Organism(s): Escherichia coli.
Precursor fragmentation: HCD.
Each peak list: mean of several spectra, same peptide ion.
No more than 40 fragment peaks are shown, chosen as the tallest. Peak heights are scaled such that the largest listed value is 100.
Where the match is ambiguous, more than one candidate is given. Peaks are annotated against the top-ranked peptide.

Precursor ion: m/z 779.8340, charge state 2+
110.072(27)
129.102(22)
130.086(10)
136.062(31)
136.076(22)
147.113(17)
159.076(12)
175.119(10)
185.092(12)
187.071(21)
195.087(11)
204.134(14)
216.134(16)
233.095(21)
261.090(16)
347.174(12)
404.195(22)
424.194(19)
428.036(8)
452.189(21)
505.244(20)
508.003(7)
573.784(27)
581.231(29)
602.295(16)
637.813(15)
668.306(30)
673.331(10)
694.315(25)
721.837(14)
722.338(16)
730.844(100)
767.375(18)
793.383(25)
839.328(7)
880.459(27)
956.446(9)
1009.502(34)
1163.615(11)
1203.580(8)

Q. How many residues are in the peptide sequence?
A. Its length is 14 residues.

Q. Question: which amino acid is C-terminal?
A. Lysine, i.e. K.

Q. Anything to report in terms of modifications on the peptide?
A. Yes, the following: phosphorylation on S13.

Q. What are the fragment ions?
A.
| m/z | ion |
|---|---|
| 110.072 | immonium H |
| 129.102 | y1-18 |
| 130.086 | y1-17 |
| 136.076 | immonium Y |
| 147.113 | y1 |
| 159.076 | a2 |
| 187.071 | b2 |
| 195.087 | int. GH |
| 216.134 | y2-98 |
| 347.174 | y3-98 |
| 404.195 | y4-98 |
| 424.194 | a5 |
| 452.189 | b5 |
| 505.244 | y5-98 |
| 573.784 | y10-98^2 |
| 581.231 | b6 |
| 602.295 | y11-98^2 |
| 637.813 | y12-98^2 |
| 668.306 | y6-98 |
| 673.331 | y13-98^2 |
| 694.315 | b7 |
| 730.844 | p-98^2 |
| 767.375 | y7-98 |
| 793.383 | b8 |
| 880.459 | y8-98 |
| 956.446 | b9 |
| 1009.502 | y9-98 |
| 1203.580 | y11-98 |

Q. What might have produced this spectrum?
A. DAAGHELVYTGMS[Phospho]K
Probability correct: 0.95

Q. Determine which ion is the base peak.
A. m/z 730.844 is assigned as p-98^2, that is, the whole peptide after loss of phosphoric acid.

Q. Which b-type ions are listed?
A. b2, b5, b6, b7, b8 and b9.

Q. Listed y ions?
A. y1.